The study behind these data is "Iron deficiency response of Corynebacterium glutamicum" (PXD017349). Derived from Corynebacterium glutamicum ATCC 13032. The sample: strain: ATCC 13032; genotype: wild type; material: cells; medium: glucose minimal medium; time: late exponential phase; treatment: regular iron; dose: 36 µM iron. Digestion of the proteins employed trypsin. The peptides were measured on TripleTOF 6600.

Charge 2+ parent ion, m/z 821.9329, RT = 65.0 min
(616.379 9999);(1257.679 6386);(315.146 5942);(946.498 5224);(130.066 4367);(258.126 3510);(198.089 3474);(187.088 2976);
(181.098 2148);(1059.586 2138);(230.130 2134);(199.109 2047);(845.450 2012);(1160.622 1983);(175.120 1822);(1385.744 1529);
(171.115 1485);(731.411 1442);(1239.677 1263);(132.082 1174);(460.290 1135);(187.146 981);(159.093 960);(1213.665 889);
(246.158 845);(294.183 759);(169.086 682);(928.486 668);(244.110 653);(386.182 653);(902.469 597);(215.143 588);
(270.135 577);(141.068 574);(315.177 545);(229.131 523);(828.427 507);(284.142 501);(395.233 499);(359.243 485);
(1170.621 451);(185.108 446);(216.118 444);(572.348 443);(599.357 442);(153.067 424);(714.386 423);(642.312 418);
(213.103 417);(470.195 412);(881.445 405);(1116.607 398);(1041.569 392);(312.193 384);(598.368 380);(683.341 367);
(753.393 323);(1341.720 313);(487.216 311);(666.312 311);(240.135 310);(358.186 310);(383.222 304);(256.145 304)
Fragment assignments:
175.120  y1
246.158  y2
359.243  y3
460.290  y4
616.379  y6
731.411  y7
845.450  y8
946.498  y9
1059.586  y10
1160.622  y11
1257.679  y12
1385.744  y14
258.126  b2
315.146  b3
386.182  b4
229.131  y2-NH3
598.368  y6-H2O
599.357  y6-NH3
714.386  y7-NH3
828.427  y8-NH3
928.486  y9-H2O
1041.569  y10-H2O
1239.677  y12-H2O
230.130  a2
358.186  a4
171.115  internal-PT-CO
181.098  internal-PT-H2O
199.109  internal-PT
244.110  internal-WG
294.183  internal-PTI-H2O
312.193  internal-PTI
642.312  internal-PTITND
159.093  W immonium
Best candidate: AWGAPTITNDGVTIAR
Conf.: 99%
Modifications: none
Precursor error: +2.3 ppm
Matched intensity: 71%
Cleavages seen: 13 of 15
Residues the ladder does not order: A1-W2, G11-V12